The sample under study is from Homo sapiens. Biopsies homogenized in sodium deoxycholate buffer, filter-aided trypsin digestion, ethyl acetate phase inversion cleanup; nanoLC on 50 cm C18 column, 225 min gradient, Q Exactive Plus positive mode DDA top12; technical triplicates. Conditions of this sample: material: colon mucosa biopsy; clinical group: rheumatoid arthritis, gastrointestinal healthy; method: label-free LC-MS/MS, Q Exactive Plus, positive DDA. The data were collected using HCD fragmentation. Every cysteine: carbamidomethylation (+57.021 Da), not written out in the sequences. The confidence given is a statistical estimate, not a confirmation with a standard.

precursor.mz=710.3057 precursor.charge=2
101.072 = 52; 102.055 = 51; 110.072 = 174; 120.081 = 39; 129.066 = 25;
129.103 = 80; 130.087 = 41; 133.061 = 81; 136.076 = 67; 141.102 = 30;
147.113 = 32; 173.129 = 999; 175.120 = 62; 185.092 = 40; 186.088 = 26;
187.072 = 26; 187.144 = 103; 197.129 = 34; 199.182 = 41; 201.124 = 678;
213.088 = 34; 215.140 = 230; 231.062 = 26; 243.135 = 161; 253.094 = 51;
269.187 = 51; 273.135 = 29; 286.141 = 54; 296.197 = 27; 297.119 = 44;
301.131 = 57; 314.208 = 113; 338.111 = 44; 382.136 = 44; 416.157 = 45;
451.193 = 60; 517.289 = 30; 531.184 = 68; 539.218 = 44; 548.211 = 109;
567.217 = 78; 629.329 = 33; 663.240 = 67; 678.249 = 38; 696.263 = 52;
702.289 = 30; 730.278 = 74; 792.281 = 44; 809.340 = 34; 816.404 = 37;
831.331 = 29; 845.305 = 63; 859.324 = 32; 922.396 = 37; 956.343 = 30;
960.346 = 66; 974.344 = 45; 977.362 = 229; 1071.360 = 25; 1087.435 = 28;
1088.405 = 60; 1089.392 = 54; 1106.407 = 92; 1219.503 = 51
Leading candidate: SLLEGQEDHYN[Deamidated]N [0.98]
Mods: deamidation on N11 | Theoretical neutral mass: 1418.5950 Da | Bonds covered: 7 of 11 | Organism: Homo sapiens | Measured neutral mass: 1418.597 Da | Order not fixed by the main ion series: S1-L2, G5-Q6, H9-N11
What each peak is:
| m/z | ion |
|---|---|
| 101.072 | imm Q |
| 102.055 | imm E |
| 110.072 | imm H |
| 133.061 | y1 |
| 136.076 | imm Y |
| 173.129 | a2 |
| 186.088 | internal GQ |
| 187.072 | internal EG |
| 201.124 | b2 |
| 215.140 | internal LE-CO |
| 231.062 | y2-NH3 |
| 243.135 | internal LE |
| 253.094 | internal DH |
| 273.135 | internal HY-CO |
| 296.197 | b3-H2O |
| 301.131 | internal HY |
| 314.208 | b3 |
| 382.136 | internal EDH |
| 416.157 | internal DHY |
| 531.184 | y4-NH3 |
| 548.211 | y4 |
| 663.240 | y5 |
| 792.281 | y6 |
| 977.362 | y8 |
| 1106.407 | y9 |